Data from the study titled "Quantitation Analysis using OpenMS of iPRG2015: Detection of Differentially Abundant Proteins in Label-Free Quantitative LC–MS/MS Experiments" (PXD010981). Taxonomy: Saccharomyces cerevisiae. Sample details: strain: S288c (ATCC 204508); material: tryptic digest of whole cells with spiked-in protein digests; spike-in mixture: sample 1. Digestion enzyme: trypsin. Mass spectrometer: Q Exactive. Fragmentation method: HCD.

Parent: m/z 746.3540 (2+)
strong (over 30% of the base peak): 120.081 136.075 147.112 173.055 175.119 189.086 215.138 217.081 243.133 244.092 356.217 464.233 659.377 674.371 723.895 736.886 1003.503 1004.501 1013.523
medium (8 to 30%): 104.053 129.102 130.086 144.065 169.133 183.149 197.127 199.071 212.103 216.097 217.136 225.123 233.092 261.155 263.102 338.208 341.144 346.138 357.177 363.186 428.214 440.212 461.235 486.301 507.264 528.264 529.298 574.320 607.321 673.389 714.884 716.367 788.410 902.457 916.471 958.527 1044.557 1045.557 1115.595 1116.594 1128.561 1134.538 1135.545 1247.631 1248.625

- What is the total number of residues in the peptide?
  It has 13 residues.

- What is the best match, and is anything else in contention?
  DTFDPNEVLAENK
How sure: 90%

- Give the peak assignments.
  120.081 imm. F | 129.102 y1-18 | 130.086 y1-17 | 147.112 y1 | 189.086 a2 | 199.071 b2-18 | 217.081 b2 | 261.155 y2 | 341.144 int PNE | 346.138 b3-18 | 428.214 int LAEN | 440.212 int PNEV | 461.235 y4 | 507.264 y9^2 | 574.320 y5 | 673.389 y6 | 916.471 y8 | 1013.523 y9 | 1128.561 y10

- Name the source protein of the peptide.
  Probable mannosyltransferase KTR4 (KTR4, P38131), residues 91 to 103.

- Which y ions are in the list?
  y1, y2, y4, y5, y6, y8, y9 and y10.

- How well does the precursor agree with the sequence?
  Calculated m/z 746.3517 implies an error of +3.0 ppm.

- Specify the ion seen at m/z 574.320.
  You are looking at y5 at m/z 574.320, which corresponds to the last 5 residues (LAENK), charge 1+.